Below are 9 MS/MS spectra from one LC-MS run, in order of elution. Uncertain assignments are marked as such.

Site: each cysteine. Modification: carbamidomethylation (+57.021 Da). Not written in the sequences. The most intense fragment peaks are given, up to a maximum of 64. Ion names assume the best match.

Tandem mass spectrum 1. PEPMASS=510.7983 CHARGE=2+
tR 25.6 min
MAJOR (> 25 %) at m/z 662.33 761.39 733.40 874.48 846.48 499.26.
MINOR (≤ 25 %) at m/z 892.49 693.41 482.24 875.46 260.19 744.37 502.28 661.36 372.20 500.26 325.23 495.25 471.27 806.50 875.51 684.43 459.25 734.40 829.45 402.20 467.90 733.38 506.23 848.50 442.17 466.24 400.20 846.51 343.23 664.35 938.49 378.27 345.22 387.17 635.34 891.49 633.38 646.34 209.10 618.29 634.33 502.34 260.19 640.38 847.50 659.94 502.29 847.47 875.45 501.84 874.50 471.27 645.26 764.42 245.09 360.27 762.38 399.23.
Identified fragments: y2 (260.19); b4 (499.26); b5 (662.33); b6 (761.39); b7 (874.48); y6-NH3 (733.40); b4-NH3 (482.24); b6-NH3 (744.37); a3 (372.20); a4 (471.27); a5 (634.33); a7 (846.48); precursor-NH3^2+ (502.28)
Best candidate: RNEVYVLK, highly likely, 95%

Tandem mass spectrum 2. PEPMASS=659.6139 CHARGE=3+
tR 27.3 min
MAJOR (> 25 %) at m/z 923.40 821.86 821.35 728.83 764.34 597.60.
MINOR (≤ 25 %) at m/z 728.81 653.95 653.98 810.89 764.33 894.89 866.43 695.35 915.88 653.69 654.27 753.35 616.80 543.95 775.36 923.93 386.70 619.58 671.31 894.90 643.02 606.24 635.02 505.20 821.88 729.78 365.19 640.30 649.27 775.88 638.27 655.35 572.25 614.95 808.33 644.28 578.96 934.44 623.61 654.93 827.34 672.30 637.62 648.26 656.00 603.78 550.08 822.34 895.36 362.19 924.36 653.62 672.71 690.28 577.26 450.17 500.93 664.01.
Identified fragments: y3 (365.19); y7 (753.35); y12^2+ (671.31); y13^2+ (728.81); y14^2+ (764.34); y15^2+ (821.35); y16^2+ (894.89); y17^2+ (923.40); b4 (450.17); b12^2+ (648.26); b17^2+ (915.88); b13-NH3^2+ (690.28); precursor-H2O^3+ (653.62); precursor-NH3^3+ (653.95); y15^2+ isotope (821.86)
Best candidate: MGFNADERSESATSESMK, almost certain, 99%

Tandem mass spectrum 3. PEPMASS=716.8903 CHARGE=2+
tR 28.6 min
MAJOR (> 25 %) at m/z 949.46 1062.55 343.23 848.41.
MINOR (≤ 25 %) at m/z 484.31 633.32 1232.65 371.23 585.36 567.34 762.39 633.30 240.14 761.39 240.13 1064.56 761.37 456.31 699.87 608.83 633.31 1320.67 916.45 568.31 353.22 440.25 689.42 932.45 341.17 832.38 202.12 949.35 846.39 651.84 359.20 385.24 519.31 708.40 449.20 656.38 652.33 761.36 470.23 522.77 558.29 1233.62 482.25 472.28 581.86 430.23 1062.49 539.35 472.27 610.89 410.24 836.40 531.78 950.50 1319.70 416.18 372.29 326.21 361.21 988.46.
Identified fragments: y6 (633.32); y7 (761.37); y8 (848.41); y9 (949.46); y10 (1062.55); y10^2+ (531.78); y12 (1232.65); y13 (1319.70); b4 (371.23); b5 (484.31); b6 (585.36); y9-NH3 (932.45); y10-H2O^2+ (522.77); y13-NH3^2+ (651.84); b3-H2O (240.14); b4-H2O (353.22); b6-H2O (567.34); a4 (343.23); internal SQEA (416.18)
Best candidate: ISGIITSQSQEAAK, almost certain, 99%

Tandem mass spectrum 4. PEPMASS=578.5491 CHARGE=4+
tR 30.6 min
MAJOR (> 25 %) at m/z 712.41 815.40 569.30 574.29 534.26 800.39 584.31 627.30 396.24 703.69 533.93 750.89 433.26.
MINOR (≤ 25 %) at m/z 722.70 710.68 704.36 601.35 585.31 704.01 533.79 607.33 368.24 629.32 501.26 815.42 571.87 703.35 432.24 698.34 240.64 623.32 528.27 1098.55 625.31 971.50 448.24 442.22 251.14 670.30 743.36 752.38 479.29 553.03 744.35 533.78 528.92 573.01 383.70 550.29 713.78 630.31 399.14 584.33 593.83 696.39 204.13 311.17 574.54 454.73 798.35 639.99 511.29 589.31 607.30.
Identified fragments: y2 (204.13); y4 (432.24); y5 (569.30); y10 (1098.55); y11^2+ (623.32); y14^2+ (800.39); y14^3+ (533.93); b4 (396.24); b6 (584.31); b7 (712.41); b10^2+ (533.78); b12^3+ (448.24); b14^2+ (750.89); b15^2+ (815.40); b17^3+ (627.30); b19^3+ (703.35); y13-NH3^2+ (743.36); precursor-NH3^4+ (574.29); y14^3+ isotope (534.26); precursor-NH3^4+ isotope (574.54); b19^3+ isotope (703.69)
Best candidate: RAPATSKPQEFEGTEIHLDGK, almost certain, 99%

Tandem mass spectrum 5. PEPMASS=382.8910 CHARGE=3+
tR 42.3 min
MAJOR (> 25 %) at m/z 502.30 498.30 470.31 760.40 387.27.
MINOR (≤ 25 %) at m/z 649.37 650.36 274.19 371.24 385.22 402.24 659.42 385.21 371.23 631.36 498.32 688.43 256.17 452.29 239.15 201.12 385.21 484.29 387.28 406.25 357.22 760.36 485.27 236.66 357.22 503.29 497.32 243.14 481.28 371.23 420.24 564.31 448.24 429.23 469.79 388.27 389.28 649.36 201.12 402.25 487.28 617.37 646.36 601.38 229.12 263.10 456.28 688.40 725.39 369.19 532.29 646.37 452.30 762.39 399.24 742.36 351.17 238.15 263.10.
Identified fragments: y2 (274.19); y3 (387.27); y4 (502.30); y5 (649.37); b3 (385.22); b4 (498.30); b6 (760.40); y4-NH3 (485.27); y5-H2O (631.36); b2-NH3 (239.15); b4-NH3 (481.28); a3 (357.22); a4 (470.31); internal FD (263.10); internal REI (399.24)
Best candidate: VREIFDIVR, almost certain, 99%

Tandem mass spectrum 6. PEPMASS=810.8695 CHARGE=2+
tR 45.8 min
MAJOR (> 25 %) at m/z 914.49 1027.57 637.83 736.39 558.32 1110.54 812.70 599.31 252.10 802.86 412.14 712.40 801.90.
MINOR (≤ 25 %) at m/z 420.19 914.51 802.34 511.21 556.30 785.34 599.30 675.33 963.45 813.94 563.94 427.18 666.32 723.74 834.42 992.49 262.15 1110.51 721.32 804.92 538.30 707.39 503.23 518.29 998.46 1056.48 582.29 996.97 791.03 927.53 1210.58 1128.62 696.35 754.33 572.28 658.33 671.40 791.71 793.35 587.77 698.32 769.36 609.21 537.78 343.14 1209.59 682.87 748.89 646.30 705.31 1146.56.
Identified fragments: y2 (262.15); y4 (572.28); y6 (834.42); y7 (963.45); y8 (1110.54); y9 (1209.59); b3 (412.14); b4 (511.21); precursor-NH3^2+ (802.34)
Best candidate: NHCVFEYVYFSR, highly likely, 90%

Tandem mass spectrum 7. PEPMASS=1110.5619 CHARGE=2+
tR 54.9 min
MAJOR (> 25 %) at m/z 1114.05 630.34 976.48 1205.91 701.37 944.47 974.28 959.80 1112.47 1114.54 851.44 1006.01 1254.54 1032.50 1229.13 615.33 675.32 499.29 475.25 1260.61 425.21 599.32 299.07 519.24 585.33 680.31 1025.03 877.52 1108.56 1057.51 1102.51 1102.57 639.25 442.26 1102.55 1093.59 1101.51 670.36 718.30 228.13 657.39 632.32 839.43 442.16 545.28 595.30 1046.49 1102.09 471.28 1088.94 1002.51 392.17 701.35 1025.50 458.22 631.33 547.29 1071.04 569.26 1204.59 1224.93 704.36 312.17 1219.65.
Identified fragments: y11 (1108.56); y21^2+ (1032.50); b5 (442.26); b6 (499.29); b7 (630.34); b8 (701.37); y12-H2O (1204.59)
Best candidate: GVITAGMASPLNAGAATCVLMSK, more likely than not, 65% / DDDISNFKIYVNLTRNHR, less likely, 5%

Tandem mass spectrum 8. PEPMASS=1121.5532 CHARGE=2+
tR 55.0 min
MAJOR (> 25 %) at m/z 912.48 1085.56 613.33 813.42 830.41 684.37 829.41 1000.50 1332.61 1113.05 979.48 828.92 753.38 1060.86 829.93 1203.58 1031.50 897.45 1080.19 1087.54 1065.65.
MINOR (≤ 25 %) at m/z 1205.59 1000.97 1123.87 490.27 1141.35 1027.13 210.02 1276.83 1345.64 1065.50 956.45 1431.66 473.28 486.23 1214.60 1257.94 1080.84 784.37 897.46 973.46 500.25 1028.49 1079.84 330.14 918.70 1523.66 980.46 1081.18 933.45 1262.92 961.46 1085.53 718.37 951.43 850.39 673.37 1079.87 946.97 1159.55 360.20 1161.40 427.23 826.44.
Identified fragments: y3 (360.20); y4 (473.28); y6 (673.37); y10 (1085.56); y11 (1214.60); y12 (1345.64); y18^2+ (1000.50); b7 (784.37); b8 (897.46); b9 (1028.49); precursor-NH3^2+ (1113.05)
Best candidate: LEPISEDIMEPSEVAEIANR, highly likely, 90%

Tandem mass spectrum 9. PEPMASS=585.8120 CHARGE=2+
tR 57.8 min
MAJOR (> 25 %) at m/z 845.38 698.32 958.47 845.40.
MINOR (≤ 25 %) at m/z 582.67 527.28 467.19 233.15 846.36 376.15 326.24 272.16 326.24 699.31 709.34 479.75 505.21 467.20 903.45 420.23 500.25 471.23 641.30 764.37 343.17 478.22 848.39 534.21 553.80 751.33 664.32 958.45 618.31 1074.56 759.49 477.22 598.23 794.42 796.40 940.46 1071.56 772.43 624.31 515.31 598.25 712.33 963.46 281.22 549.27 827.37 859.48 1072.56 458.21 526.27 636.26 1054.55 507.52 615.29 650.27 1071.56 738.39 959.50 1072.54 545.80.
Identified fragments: y4 (526.27); y5 (641.30); y6 (698.32); y7 (845.38); y8 (958.47); y9 (1071.56); b3 (326.24); y7-H2O (827.37); y8-H2O (940.46); y8-NH3^2+ (471.23); y9-H2O^2+ (527.28); internal FGDF (467.19)
Best candidate: VLIFGDFMTK, almost certain, 99%

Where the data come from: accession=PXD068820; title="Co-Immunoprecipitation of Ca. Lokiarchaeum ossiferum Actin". Sample source (organism): Candidatus Lokiarchaeum ossiferum. Recorded for this sample: material: formaldehyde-crosslinked cell lysate; treatment: IgG beads (control); extract: immunoprecipitation, on-bead digest. Digestion: trypsin. Instrument: timsTOF HT.